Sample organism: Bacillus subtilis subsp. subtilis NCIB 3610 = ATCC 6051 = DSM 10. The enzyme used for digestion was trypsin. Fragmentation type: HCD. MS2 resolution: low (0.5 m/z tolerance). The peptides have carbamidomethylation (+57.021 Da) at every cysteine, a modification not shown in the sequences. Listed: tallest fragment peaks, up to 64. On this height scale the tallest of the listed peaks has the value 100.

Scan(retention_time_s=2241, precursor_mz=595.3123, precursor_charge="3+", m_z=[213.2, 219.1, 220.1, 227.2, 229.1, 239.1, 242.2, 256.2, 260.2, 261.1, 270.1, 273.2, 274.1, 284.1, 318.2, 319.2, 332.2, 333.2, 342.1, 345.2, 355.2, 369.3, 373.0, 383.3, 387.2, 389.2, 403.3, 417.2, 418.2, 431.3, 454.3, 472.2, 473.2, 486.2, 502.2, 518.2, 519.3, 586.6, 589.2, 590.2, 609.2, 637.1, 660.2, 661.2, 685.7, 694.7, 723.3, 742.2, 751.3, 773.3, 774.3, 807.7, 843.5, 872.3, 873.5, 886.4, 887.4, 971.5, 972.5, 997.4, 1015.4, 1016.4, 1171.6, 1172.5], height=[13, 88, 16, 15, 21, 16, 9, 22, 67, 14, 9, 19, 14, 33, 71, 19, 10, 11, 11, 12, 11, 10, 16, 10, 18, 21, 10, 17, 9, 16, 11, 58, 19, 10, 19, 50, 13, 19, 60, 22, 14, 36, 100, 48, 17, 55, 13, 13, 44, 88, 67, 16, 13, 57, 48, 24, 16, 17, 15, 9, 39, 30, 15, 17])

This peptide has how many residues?
16 residues.

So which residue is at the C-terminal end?
K (lysine).

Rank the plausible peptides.
VAIIDTGVEYNHPDLK
Conf.: 99%

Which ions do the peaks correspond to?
[(256.2, "a3"), (260.2, "y2"), (284.1, "b3"), (369.3, "a4"), (472.2, "y4"), (473.2, "y4+i"), (586.6, "y10^2"), (589.2, "precursor-H2O^3"), (609.2, "y5"), (637.1, "y11^2"), (694.7, "y12^2"), (723.3, "y6"), (751.3, "y13^2"), (886.4, "y7"), (887.4, "y7+i"), (997.4, "y8-H2O"), (1015.4, "y8"), (1016.4, "y8+i"), (1171.6, "y10")]

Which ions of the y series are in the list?
y2, y4, y5, y6, y7, y8, y10, y11, y12 and y13.